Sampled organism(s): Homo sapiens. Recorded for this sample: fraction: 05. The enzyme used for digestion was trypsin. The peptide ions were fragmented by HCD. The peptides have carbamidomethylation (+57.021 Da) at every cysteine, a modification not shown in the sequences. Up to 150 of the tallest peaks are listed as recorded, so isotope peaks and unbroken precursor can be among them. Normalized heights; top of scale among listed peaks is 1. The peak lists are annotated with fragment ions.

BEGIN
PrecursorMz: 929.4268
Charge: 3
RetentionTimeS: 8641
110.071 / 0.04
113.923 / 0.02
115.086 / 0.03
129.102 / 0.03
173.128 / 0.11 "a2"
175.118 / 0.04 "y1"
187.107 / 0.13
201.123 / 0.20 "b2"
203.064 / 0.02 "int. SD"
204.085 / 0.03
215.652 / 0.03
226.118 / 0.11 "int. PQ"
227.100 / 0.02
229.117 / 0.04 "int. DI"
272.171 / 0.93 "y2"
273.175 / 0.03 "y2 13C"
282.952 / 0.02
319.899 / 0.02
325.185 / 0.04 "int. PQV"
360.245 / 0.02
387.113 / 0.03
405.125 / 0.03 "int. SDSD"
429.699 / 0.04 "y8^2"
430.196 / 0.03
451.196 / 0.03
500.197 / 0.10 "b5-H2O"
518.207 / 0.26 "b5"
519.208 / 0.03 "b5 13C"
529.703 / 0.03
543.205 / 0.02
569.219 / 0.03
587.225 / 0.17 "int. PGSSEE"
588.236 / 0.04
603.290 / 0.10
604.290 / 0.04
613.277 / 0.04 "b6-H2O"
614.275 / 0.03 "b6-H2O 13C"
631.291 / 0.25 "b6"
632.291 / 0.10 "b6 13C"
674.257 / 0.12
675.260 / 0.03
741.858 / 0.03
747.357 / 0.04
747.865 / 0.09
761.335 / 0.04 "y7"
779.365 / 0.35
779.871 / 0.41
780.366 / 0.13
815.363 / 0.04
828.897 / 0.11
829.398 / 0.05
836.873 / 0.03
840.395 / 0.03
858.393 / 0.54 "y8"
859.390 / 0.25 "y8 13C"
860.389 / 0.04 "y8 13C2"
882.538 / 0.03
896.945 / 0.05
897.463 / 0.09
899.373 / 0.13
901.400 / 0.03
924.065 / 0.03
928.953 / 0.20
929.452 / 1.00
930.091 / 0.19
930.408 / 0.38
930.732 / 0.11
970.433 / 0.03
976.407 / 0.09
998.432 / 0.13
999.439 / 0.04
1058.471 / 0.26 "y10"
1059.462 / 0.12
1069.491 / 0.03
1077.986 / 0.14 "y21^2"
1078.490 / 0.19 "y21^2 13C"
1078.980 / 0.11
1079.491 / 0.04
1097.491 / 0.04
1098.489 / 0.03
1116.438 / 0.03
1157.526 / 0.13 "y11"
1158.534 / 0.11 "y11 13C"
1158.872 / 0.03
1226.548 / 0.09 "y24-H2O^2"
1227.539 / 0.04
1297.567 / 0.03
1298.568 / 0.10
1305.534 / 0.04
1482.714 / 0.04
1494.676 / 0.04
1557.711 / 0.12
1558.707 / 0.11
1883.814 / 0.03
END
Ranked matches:
- LSDSDIPGSSEESPQVVEAPGTESDPR isolated at M+1 | 85%
- other | 15%
Modified residues: none | Molecular formula: C114H181N31O50 | Cleavages seen: 9 of 26 | From protein: Rho guanine nucleotide exchange factor 18 (ARHGEF18, Q6ZSZ5) | Residues: 953-979 | Organism: Homo sapiens | Residues the ladder does not order: L1-S2, D3-D5, P7-V16, E18-A19, G21-D25